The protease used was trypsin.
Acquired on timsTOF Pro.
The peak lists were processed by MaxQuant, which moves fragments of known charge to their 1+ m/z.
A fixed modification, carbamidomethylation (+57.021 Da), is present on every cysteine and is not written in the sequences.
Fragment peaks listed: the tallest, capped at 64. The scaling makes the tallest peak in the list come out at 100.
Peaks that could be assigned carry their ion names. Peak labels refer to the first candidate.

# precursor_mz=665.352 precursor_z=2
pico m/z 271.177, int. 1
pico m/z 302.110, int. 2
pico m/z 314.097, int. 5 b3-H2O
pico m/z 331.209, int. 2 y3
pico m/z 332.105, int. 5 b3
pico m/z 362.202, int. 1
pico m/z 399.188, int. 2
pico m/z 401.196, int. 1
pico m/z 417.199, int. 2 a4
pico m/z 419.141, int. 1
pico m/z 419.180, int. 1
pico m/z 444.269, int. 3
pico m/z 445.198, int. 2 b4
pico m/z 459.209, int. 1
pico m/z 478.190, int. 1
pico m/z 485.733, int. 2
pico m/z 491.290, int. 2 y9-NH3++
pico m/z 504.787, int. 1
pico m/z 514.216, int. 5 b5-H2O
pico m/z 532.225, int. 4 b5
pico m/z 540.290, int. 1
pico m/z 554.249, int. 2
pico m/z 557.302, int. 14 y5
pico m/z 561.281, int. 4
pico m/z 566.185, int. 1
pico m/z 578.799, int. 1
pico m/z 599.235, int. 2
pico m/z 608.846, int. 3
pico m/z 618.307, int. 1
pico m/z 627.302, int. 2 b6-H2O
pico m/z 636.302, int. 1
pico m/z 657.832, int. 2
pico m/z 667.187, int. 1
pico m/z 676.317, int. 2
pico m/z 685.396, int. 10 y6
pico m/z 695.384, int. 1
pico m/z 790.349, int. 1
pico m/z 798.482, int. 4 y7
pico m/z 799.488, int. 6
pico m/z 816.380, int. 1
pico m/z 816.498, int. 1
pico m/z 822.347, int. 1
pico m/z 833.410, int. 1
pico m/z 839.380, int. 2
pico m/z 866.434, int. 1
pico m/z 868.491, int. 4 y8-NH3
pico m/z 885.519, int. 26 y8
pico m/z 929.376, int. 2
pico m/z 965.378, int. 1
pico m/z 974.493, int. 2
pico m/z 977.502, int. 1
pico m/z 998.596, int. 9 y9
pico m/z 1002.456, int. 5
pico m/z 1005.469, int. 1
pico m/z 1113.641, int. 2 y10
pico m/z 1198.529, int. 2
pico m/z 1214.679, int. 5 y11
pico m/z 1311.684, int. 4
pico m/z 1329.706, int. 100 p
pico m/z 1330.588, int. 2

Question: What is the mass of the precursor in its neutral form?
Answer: 1328.689 Da, where the mass equals 2 times (m/z − 1.00728).

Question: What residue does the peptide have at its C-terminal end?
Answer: Arginine (R).

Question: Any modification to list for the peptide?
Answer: None.

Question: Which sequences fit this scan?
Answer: DTDISIKPEGVR (confidence 99%)